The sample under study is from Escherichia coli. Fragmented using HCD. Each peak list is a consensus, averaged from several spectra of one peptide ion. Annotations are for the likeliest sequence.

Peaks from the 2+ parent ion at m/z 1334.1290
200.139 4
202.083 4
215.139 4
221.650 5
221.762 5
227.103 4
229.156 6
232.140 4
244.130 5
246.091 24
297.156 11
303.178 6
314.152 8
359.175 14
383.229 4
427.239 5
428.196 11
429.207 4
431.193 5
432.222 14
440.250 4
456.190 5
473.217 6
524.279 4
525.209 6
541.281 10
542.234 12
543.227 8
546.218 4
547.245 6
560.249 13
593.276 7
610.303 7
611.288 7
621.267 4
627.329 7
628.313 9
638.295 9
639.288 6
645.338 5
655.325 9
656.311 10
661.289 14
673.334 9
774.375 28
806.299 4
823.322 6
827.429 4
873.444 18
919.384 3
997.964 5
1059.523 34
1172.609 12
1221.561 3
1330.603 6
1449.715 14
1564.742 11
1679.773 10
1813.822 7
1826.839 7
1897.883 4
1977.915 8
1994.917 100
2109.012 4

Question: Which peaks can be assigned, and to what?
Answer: y17 1994.917, y9 1059.523, y7 774.375, b2 246.091, y8 873.444, y6 661.289, b3 359.175, y4 432.222, y12 1449.715, b5 560.249, b5-H2O 542.234, y10 1172.609, y13 1564.742, b6-NH3 656.311, y14 1679.773, b6-H2O 655.325, b6 673.334, b5-NH3 543.227, y17-NH3 1977.915, y15 1826.839, y5 547.245, y3 303.178, b4 473.217, a6 645.338, b4-NH3 456.190, int. PAFD 431.193, y17++ 997.964, int. NLNS 429.207, y2 232.140, y16 1897.883, int. PAFDD 546.218, int. NS 202.083

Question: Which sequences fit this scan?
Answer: MNLNSIPAFDDNYIWVLNDEAGR
Certainty: 0.99

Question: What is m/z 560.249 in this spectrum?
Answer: The annotation at m/z 560.249 is b5, which stands for the first 5 residues (MNLNS), charge 1+.

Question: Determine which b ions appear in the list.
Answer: b2, b3, b4, b5 and b6.

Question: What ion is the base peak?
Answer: The peak at m/z 1994.917 is assigned to y17, which represents the last 17 residues (PAFDDNYIWVLNDEAGR), charge 1+.